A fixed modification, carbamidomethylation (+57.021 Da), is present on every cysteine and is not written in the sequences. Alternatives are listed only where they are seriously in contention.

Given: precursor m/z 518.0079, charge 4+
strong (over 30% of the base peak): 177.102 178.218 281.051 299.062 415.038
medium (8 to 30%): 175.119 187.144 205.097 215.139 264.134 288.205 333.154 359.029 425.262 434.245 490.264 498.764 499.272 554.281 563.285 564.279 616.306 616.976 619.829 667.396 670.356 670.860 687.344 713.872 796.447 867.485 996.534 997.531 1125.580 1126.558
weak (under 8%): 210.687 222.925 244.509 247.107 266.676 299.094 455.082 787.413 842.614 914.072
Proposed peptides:
1) GFQYFSTLEEAEK[GG]HLR, probability 0.99
Modifications: a diglycine remnant of ubiquitin on K13 | Error: +0.5 ppm | Bond coverage: 14 of 15 | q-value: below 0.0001 | Residues whose order the peaks leave open: G1-F2
Marked peaks:
175.12,y1
177.10,a2
187.14,internal TL-CO
205.10,b2
215.14,internal TL
288.21,y2
333.15,b3
425.26,y3
434.25,y6^2+
498.76,y7^2+
554.28,y8-H2O^2+
563.29,y8^2+
619.83,y9^2+
667.40,y4
670.36,y10^2+
670.86,y10^2+ 13C
713.87,y11^2+
787.41,y12^2+
796.45,y5
867.49,y6
996.53,y7
1125.58,y8

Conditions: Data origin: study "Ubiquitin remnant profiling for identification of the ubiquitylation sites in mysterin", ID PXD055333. The sample is from Homo sapiens. Recorded for this sample: strain: HEK293T; material: cells; genotype: mysterin ATPase mutant (K2426A/K2775A) overexpression; extract: K-ε-GG ubiquitin remnant peptide enrichment. Cleaved with trypsin. The mass spectrometer used was Orbitrap Fusion Lumos, with HCD as the fragmentation method.